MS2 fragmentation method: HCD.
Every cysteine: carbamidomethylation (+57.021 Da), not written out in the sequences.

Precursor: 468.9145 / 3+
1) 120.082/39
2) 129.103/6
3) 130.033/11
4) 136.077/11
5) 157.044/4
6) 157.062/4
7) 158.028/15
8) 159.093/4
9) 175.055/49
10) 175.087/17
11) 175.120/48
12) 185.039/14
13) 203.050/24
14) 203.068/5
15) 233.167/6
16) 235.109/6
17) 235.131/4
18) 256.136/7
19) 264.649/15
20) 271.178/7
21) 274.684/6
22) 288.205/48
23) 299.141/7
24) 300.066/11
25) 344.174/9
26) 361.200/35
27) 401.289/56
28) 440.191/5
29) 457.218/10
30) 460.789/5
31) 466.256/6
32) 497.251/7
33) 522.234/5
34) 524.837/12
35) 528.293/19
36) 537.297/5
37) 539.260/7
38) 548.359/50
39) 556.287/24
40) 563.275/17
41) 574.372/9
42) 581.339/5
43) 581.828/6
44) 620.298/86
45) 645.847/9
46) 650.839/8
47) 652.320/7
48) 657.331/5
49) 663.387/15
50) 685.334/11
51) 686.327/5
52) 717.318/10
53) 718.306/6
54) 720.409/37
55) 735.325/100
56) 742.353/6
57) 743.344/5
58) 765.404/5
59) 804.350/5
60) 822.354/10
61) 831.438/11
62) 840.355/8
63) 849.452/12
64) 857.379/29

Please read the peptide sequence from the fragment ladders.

The precursor appears at m/z 468.9145 with charge 3+; its neutral mass is 1403.722 Da.

Series: y; read from: C-terminus; start: water plus a proton (19.018):
y1 175.120: +156.102 = R
y2 288.205: +113.085 = L/I
y3 401.289: +113.084 = L/I
y4 548.359: +147.070 = F
y5 663.387: +115.028 = D
y6 720.409: +57.022 = G
y7 849.452: +129.043 = E
The whole peptide (MH+) lies 555.28 above the last y ion, matching an unresolved gap

b series | from N-terminus | start H+ (1.007):
b? 457.218: +456.211 = an unresolved gap
b? 556.287: +99.069 = V
b? 685.334: +129.047 = E
b? 742.353: +57.019 = G
b? 857.379: +115.026 = D

These singly charged ions give only part of the sequence: <456.211>VEGDFLLR. Any L could be I.

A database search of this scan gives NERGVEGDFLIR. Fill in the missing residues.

456.211 = NERG (calculated 456.208)
Whole peptide: calculated 1403.716 Da, measured 1403.722.

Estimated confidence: near certain, 99%
Marked peaks: [(175.12, "y1"), (288.21, "y2"), (401.29, "y3"), (548.36, "y4"), (274.68, "y4^2"), (663.39, "y5"), (720.41, "y6"), (849.45, "y7"), (645.85, "y11^2"), (457.22, "b4"), (556.29, "b5"), (685.33, "b6"), (742.35, "b7"), (857.38, "b8"), (271.18, "y2-NH3"), (831.44, "y7-H2O"), (466.26, "y8-NH3^2"), (440.19, "b4-NH3"), (539.26, "b5-NH3"), (840.36, "b8-NH3"), (528.29, "a5"), (657.33, "a6"), (120.08, "Imm-F")]